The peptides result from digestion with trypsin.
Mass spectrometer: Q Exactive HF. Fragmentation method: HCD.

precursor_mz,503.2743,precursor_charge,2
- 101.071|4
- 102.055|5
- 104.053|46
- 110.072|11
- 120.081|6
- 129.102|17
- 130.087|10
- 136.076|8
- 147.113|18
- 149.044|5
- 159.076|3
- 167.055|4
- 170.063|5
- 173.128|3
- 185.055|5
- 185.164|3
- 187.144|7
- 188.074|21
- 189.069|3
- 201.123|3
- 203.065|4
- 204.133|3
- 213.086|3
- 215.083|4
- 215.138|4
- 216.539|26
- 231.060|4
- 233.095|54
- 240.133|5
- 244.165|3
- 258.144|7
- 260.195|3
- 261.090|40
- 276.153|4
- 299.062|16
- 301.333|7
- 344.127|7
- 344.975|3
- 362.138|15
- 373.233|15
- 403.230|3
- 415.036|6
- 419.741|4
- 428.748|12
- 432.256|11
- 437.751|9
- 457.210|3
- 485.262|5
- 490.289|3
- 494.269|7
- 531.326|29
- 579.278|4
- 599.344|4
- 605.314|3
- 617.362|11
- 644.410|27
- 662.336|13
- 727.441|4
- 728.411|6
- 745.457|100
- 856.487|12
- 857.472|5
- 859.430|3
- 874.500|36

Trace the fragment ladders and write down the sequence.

The uncharged mass of the precursor at m/z 503.2743 (2+) is 1004.534 Da.

y series (read from the C-terminus; start 19.018, water plus a proton):
y1 147.113: +128.095 = K
y2 276.153: +129.040 = E
y3 432.256: +156.103 = R
y4 531.326: +99.070 = V
y5 644.410: +113.084 = L/I
y6 745.457: +101.047 = T
y7 874.500: +129.043 = E
From the end of the y ladder to the whole peptide (MH+): 131.04 = M

Reading from the N-terminal end, the b series starts at a proton (1.007):
b2 261.090: +260.083 = tentatively E + M, order unknown
b3 362.138: +101.048 = T
b? 859.430: +497.292 = a gap of unknown composition
Difference between MH+ less water and the last b ion: 128.10 = K

Peptide: METLVREK | calculated mass: 1004.532 Da. The ladders do not distinguish L from I.

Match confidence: confident, 99%
Fragment ions: 147.113 (y1), 276.153 (y2), 432.256 (y3), 531.326 (y4), 644.410 (y5), 745.457 (y6), 373.233 (y6++), 874.500 (y7), 437.751 (y7++), 261.090 (b2), 362.138 (b3), 859.430 (b7), 129.102 (y1-H2O), 130.087 (y1-NH3), 258.144 (y2-H2O), 727.441 (y6-H2O), 856.487 (y7-H2O), 857.472 (y7-NH3), 428.748 (y7-H2O++), 344.127 (b3-H2O), 457.210 (b4-H2O), 233.095 (a2), 494.269 (prec-H2O++), 187.144 (TL-CO internal), 215.138 (TL internal), 102.055 (Imm-E), 104.053 (Imm-M)